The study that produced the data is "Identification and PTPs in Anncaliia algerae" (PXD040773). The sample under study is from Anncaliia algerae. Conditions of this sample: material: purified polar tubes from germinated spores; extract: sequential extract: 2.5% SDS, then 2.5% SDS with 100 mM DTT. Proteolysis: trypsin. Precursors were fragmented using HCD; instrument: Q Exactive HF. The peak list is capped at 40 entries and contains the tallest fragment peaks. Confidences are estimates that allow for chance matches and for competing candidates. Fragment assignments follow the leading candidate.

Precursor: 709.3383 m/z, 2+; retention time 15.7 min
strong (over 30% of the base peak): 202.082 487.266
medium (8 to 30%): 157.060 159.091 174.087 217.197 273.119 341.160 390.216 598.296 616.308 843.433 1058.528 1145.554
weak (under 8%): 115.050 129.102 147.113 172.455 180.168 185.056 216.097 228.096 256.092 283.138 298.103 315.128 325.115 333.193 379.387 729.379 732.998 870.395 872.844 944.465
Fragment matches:
147.113  y1
333.193  y2
390.216  y3
487.266  y4
616.308  y5
843.433  y7
1058.528  y9
1145.554  y10
202.082  b2
273.119  b3
129.102  y1-H2O
598.296  y5-H2O
185.056  b2-NH3
256.092  b3-NH3
174.087  a2
216.097  NT internal
341.160  PGW internal
159.091  immonium W
Possible identities:
  SNASNTNIEPGWK 99%
Intensity explained: 78%; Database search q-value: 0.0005; Order not fixed by the main ion series: S1-N2, N5-T6, N7-I8